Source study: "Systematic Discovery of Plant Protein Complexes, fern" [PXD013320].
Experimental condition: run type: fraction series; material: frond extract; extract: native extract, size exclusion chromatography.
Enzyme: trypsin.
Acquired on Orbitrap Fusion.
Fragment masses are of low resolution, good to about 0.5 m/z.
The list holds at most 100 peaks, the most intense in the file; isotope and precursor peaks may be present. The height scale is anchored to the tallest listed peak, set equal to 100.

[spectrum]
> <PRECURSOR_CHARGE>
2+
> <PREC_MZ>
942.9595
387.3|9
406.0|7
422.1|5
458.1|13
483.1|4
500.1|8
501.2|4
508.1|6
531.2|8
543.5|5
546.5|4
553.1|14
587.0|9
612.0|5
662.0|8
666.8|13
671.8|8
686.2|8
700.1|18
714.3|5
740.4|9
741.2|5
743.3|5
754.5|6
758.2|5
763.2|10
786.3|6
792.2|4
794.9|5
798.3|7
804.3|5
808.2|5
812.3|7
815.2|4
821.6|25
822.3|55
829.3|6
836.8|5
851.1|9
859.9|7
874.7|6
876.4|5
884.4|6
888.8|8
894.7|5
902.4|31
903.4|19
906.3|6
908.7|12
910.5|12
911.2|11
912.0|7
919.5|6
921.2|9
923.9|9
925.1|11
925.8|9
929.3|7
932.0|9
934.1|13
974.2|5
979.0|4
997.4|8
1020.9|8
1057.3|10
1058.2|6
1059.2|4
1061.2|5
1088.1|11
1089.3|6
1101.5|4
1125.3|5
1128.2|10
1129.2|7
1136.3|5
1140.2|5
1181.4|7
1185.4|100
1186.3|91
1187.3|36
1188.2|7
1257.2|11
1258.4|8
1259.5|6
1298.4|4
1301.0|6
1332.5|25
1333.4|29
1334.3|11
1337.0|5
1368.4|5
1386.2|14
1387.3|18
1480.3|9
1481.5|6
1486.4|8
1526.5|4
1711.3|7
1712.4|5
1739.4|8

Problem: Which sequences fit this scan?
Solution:
  IEYM[+15.9949]FPDASEVEALVR (prob. 99%)

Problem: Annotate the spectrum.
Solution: 387.3 y3; 458.1 y4; 587.0 y5; 686.2 y6; 815.2 y7; 902.4 y8; 1088.1 y10; 1185.4 y11; 1332.5 y12; 666.8 y12++; 740.4 y13++; 822.3 y14++; 406.0 b3; 553.1 b4; 700.1 b5; 1298.4 b11; 798.3 y7-NH3; 1181.4 b10-H2O; 1480.3 b13-H2O; 903.4 y8 13C; 1089.3 y10 13C; 1186.3 y11 13C

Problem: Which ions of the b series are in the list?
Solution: b3, b4, b5 and b11.

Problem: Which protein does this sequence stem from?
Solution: Adenosine 5'-phosphosulfate reductase (KP509_32G028100, Q6PMM2), residues 164 to 179.

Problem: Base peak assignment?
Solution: Identity of m/z 1185.4: y11 - the last 11 residues (PDASEVEALVR), charge 1+.

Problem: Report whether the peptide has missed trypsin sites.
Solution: The peptide contains none.